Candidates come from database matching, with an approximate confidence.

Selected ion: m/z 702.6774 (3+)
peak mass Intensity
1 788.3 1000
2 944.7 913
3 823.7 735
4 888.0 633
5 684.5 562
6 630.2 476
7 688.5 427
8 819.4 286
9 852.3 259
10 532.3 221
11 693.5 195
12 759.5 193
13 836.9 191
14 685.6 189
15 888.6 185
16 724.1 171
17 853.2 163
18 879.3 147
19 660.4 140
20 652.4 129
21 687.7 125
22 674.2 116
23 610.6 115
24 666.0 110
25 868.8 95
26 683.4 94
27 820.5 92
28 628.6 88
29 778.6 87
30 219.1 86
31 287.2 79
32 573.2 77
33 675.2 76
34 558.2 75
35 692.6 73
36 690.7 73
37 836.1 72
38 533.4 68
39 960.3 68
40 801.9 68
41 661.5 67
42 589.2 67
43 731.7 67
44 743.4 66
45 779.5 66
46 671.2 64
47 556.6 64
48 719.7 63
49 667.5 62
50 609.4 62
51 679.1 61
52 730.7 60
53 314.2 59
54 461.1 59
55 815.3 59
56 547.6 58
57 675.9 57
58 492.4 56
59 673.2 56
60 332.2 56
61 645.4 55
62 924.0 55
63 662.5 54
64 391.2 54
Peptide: AFIEAGAAGVHYEDQLASEK
Posterior probability: 0.99
PTMs: none | Monoisotopic mass: 2105.0065 Da | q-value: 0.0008 | Observed mass: 2105.010 Da
Assigned peaks: b2+ (219.1), b3-H2O+ (314.2), b3+ (332.2), b5+ (532.3), b5+ iso1 (533.4), y10++ (610.6), y18+++ (630.2), b7+ (660.4), b7+ iso1 (661.5), y12++ (688.5), y13++ (724.1), y14++ (759.5), b9+ or y15++ (788.3), y16++ (823.7), b16++ (836.9), y17++ (888.0), y18++ (944.7)

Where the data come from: Proteins were cut into peptides with trypsin. Analysis was carried out on LTQ Orbitrap Elite. Fragment m/z values are accurate only to about 0.5.